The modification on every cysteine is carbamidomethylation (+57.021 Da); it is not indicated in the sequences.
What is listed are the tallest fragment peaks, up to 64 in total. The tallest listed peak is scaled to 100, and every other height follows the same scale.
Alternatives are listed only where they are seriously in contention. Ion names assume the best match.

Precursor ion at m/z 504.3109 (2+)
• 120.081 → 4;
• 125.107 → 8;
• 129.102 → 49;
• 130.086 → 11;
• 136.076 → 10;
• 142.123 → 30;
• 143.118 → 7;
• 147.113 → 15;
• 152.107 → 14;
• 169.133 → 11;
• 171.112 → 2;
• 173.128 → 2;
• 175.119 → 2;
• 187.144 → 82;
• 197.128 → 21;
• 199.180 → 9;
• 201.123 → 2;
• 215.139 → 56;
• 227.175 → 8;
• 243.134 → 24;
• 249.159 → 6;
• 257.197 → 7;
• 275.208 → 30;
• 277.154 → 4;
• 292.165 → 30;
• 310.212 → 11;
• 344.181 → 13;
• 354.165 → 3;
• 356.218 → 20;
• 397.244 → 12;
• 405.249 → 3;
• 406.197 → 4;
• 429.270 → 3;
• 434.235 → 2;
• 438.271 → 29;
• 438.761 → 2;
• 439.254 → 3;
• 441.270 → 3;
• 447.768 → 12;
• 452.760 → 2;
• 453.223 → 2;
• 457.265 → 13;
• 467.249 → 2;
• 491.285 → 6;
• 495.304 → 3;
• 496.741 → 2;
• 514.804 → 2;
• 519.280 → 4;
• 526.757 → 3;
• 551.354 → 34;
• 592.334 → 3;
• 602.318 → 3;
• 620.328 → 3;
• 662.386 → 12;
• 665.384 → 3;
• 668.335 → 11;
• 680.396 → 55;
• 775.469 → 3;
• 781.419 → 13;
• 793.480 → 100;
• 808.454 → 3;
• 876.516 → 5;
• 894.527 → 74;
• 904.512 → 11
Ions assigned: y1 147.113, y5 680.396, y6 793.480, y6++ 397.244, y7 894.527, y7++ 447.768, b2 215.139, b4 491.285, y1-H2O 129.102, y1-NH3 130.086, y5-H2O 662.386, y6-H2O 775.469, y7-H2O 876.516, y7-H2O++ 438.761, y7-NH3++ 439.254, b2-H2O 197.128, b3-H2O 310.212, a2 187.144, precursor-H2O++ 495.304, internal-LY-CO 249.159, internal-LY 277.154, internal-YLK 405.249, Imm-Y 136.076
ID: ITLYLKEK (65%); else ITLYLEKK (25%); else TLLEIPPPK (5%)
Measured neutral mass: 1006.607 Da

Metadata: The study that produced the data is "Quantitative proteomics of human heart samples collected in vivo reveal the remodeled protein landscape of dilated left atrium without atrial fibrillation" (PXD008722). Derived from Homo sapiens. The sample: material: right atrium biopsy; clinical group: mitral valve regurgitation; fraction: 6. The sample was digested using trypsin. Recorded with HCD fragmentation (instrument: Q Exactive).